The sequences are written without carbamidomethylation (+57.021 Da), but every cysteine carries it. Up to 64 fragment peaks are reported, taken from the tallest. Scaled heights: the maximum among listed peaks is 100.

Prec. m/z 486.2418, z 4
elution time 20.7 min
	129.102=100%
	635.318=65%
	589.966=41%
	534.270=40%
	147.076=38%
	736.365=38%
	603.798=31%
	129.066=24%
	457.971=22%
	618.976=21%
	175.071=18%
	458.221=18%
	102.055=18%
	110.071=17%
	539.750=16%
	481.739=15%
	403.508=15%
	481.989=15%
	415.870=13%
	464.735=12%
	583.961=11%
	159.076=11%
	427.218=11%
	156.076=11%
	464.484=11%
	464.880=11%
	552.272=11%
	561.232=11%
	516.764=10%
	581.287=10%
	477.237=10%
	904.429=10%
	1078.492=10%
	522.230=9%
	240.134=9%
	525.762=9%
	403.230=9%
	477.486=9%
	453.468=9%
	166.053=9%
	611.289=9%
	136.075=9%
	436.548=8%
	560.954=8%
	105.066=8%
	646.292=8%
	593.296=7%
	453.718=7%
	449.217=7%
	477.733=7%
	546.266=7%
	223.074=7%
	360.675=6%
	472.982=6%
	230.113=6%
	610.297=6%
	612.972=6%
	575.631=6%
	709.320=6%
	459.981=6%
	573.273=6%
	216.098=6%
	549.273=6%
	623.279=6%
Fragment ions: y5 = 635.32; y15^3 = 589.97; y4 = 534.27; a2 = 147.08; y6 = 736.37; b11^2 = 603.80; y16^3 = 618.98; b2 = 175.07; immonium E = 102.06; b10^2 = 539.75; prec-18^4 = 481.74; prec-17^4 = 481.99; y16^4+i = 464.74; internal TG = 159.08; y16^4 = 464.48; y9-18^2 = 516.76; b10 = 1078.49; y9^2 = 525.76; y3 = 403.23; b12^3 = 436.55; y14^3 = 560.95; internal NT = 216.10
Top hit: SSSKRMNTGEKTTMRDL
Confidence: 0.99
PTMs: none; Molecular formula: C76H136N26O29S2; Explained intensity: 48%; Bond coverage: 9 of 16; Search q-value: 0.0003; Observed mass: 1940.938 Da; Residues the ladder does not order: K4-T8, G9-E10, R15-L17

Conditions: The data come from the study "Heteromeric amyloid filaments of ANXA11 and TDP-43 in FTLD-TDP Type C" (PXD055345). Sample source (organism): Homo sapiens. Conditions of this sample: material: prefrontal cortex, sarkosyl-insoluble filament extract; clinical group: FTLD-TDP type C; extract: sarkosyl-insoluble, chymotrypsin digest; fraction: 2. Peptides were produced with chymotrypsin as the protease. Tandem mass spectra were obtained on Q Exactive Plus by means of HCD fragmentation.